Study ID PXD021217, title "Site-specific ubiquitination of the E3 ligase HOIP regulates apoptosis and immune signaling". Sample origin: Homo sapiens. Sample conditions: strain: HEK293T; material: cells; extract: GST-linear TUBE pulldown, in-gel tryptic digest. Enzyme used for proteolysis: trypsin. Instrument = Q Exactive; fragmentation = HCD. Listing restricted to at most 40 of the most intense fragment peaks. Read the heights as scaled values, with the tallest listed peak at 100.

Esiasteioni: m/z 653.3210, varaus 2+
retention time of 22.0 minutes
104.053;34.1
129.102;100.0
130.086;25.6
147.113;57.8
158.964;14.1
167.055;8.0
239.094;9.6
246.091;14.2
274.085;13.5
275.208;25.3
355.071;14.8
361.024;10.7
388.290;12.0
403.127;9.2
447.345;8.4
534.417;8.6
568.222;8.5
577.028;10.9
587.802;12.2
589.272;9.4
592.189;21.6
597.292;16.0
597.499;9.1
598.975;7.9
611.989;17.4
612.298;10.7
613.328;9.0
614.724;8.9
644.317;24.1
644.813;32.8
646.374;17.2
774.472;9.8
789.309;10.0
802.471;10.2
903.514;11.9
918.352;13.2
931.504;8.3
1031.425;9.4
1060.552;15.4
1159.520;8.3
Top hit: no peptide assigned